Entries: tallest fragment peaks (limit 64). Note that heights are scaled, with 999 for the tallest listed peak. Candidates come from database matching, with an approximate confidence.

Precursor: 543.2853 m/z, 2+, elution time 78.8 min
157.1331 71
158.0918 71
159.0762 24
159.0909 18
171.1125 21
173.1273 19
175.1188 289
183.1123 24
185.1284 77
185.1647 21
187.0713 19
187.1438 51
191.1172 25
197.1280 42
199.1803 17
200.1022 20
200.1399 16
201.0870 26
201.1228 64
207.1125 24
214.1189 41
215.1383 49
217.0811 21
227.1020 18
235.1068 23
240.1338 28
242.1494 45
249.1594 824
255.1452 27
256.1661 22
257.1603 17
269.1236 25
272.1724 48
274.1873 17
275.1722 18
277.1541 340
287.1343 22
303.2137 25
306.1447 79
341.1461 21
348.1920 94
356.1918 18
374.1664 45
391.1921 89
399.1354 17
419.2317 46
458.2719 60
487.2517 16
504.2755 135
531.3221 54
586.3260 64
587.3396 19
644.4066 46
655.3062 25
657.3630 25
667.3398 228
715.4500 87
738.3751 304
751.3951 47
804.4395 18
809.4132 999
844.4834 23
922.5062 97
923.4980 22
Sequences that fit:
1. YLAAYLSER: secure, 99%
Theoretical neutral mass: 1084.5553 Da
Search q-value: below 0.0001
Organism: Ruegeria pomeroyi
Measured neutral mass: 1084.556 Da
Residues whose order the peaks leave open: S7-E8
Peak assignments: 809.4132 (y7) | 249.1594 (a2) | 277.1541 (b2) | 738.3751 (y6) | 175.1188 (y1) | 667.3398 (y5) | 504.2755 (y4) | 922.5062 (y8) | 348.1920 (b3) | 391.1921 (y3) | 306.1447 (int AAY) | 185.1284 (int LA) | 157.1331 (int LA-CO) | 158.0918 (y1-NH3) | 201.1228 (int LS) | 419.2317 (b4) | 374.1664 (y3-NH3) | 207.1125 (int AY-CO) | 183.1123 (int LS-H2O) | 235.1068 (int AY) | 287.1343 (y2-NH3) | 256.1661 (int LAA) | 217.0811 (int SE) | 173.1273 (int LS-CO) | 487.2517 (y4-NH3)

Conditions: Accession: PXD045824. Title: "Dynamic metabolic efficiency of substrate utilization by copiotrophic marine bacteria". Species in the dataset: Alteromonas macleodii and Ruegeria pomeroyi DSS-3. Cleavage enzyme: trypsin. Analysis was carried out on Orbitrap Fusion.